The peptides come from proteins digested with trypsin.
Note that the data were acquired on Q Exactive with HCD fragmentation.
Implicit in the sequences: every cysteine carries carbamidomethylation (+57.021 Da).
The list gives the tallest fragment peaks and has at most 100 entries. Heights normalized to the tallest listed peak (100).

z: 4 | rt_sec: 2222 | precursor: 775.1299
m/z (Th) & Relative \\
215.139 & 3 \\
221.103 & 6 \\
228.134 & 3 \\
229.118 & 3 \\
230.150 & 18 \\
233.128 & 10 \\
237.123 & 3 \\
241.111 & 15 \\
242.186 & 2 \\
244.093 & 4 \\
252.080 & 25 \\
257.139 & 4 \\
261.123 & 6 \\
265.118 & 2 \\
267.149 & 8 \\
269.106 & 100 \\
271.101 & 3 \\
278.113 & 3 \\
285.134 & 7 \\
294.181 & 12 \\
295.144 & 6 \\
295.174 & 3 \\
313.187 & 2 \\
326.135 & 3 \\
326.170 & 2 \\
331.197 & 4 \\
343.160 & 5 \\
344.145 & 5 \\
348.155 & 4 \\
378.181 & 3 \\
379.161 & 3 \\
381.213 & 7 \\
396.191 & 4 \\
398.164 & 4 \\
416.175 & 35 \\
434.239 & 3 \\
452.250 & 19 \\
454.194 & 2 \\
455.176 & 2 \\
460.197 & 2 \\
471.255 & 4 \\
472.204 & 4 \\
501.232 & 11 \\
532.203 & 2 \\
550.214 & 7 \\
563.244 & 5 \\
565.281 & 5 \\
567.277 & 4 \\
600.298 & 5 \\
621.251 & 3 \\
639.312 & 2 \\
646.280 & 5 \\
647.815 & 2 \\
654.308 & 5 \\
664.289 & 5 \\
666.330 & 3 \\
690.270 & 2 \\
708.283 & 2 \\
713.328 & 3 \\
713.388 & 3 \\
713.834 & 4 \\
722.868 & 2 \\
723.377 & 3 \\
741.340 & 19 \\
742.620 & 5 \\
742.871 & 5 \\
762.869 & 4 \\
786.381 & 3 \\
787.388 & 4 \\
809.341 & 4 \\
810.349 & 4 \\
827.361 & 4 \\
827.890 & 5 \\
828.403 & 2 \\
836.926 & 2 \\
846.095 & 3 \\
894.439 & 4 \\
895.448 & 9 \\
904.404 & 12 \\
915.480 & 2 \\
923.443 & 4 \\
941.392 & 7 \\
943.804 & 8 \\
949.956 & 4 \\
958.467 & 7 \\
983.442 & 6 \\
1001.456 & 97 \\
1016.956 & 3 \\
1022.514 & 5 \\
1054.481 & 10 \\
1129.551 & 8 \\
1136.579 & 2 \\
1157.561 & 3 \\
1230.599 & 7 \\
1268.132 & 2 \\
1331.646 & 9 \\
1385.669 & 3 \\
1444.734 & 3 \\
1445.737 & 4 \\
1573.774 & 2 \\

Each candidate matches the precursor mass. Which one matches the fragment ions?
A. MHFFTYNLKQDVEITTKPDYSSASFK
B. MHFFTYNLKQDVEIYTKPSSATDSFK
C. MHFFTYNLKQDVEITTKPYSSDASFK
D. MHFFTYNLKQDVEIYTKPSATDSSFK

Answer: C
Matching b and y ions: 31 for A, 25 for B, 34 for C and 25 for D.

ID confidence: secure
Fragment assignments: [(294.181, "y2"), (381.213, "y3"), (452.250, "y4"), (567.277, "y5"), (654.308, "y6"), (741.340, "y7"), (904.404, "y8"), (1001.456, "y9"), (501.232, "y9^2"), (1129.551, "y10"), (565.281, "y10^2"), (1230.599, "y11"), (1331.646, "y12"), (666.330, "y12^2"), (1444.734, "y13"), (722.868, "y13^2"), (1573.774, "y14"), (787.388, "y14^2"), (836.926, "y15^2"), (894.439, "y16^2"), (958.467, "y17^2"), (639.312, "y17^3"), (1022.514, "y18^2"), (1268.132, "y22^2"), (943.804, "y24^3"), (269.106, "b2"), (416.175, "b3"), (563.244, "b4"), (664.289, "b5"), (827.361, "b6"), (941.392, "b7"), (1054.481, "b8"), (713.328, "b11^2"), (762.869, "b12^2"), (434.239, "y4-H2O"), (983.442, "y9-H2O"), (949.956, "y17-NH3^2"), (398.164, "b3-H2O"), (646.280, "b5-H2O"), (809.341, "b6-H2O"), (241.111, "a2"), (215.139, "IT internal"), (228.134, "NL internal"), (229.118, "VE internal"), (230.150, "TK internal"), (233.128, "PY-CO internal"), (237.123, "TY-CO internal"), (242.186, "LK internal"), (244.093, "QD internal"), (257.139, "HF-CO internal"), (261.123, "PY internal"), (265.118, "TY internal"), (267.149, "FF-CO internal"), (278.113, "YN internal"), (285.134, "HF internal"), (295.144, "FF internal"), (313.187, "TTK-H2O internal"), (326.135, "DVE-H2O internal"), (331.197, "TTK internal"), (343.160, "QDV internal"), (344.145, "DVE internal"), (348.155, "PYS internal"), (378.181, "FFT-H2O internal"), (379.161, "TYN internal"), (396.191, "FFT internal"), (471.255, "KQDV internal"), (472.204, "QDVE internal"), (550.214, "PYSSD internal"), (621.251, "PYSSDA internal"), (713.834, "b11^2 iso1"), (810.349, "b6-H2O iso1"), (1445.737, "y13 iso1")]